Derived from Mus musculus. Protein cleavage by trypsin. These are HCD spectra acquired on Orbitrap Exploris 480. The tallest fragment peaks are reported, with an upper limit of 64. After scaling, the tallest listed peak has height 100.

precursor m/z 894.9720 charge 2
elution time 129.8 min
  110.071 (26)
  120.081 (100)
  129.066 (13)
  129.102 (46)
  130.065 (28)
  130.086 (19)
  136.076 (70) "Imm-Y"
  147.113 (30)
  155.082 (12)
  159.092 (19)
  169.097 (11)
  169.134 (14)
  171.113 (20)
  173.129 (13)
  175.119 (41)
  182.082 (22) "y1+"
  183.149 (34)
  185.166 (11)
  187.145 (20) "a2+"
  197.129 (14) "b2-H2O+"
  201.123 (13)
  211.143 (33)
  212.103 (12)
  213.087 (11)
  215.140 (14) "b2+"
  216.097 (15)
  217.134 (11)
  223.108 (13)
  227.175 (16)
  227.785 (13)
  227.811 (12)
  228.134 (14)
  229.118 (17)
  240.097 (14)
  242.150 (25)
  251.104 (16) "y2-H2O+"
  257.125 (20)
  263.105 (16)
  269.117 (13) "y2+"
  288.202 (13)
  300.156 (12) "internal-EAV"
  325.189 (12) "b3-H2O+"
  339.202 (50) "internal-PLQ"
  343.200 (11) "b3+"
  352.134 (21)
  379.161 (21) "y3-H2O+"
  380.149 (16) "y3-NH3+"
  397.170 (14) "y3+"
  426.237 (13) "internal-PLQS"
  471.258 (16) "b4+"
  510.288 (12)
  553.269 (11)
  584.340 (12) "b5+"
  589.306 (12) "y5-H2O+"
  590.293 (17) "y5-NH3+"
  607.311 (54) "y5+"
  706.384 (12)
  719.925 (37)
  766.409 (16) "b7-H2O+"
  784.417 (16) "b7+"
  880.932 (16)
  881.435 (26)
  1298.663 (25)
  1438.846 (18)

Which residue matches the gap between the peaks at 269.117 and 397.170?
Delta = 128.053; match: glutamine (Q) (residue mass 128.059).

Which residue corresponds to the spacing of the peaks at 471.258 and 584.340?
The difference is 113.082, which corresponds to leucine or isoleucine (L/I), residue mass 113.084.

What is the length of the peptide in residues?
The peptide has 16 residues.

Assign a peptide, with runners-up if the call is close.
TIQQLEAVLGEPLQSY (confident)

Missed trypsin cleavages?
Zero missed sites.

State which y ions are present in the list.
y1, y2, y3 and y5.

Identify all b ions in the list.
b2, b3, b4, b5 and b7.

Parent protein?
HEAT repeat-containing protein 1 (Heatr1, G3X9B1), residues 2127 to 2142.